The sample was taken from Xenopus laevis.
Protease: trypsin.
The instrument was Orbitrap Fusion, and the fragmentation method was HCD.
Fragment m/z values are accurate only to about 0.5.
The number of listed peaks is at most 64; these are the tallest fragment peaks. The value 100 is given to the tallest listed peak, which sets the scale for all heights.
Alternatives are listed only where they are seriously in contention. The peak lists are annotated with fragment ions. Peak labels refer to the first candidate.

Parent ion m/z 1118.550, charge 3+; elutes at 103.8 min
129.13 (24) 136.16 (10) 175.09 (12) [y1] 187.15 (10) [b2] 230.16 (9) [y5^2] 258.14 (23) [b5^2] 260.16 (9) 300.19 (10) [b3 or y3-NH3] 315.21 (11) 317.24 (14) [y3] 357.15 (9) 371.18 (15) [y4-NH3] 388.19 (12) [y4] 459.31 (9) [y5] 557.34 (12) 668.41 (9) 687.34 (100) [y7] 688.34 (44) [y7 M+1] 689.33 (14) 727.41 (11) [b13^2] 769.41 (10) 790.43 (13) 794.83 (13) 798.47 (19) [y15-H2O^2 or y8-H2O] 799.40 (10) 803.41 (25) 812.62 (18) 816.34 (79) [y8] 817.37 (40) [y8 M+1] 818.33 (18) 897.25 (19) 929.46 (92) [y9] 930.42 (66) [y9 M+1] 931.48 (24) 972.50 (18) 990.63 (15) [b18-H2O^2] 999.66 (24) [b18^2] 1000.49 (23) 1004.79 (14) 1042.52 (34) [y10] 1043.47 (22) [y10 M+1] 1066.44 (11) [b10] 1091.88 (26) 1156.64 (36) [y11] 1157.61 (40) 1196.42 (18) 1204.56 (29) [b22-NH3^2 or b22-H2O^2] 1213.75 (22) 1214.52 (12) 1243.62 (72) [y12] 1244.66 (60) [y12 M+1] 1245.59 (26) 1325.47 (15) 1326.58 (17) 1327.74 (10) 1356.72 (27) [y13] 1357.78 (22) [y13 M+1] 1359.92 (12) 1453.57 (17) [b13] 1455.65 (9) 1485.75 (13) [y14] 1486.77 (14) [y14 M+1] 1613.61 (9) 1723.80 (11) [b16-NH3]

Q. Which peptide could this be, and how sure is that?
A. EGISQEALHTQMQTSVQEISNLIEPMAAAAR
Assignment confidence: secure, 99%
Other possibilities: none found

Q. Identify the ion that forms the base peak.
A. Identity of m/z 687.34: y7 - the last 7 residues (PMAAAAR), charge 1+.

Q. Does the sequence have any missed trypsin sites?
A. No, none.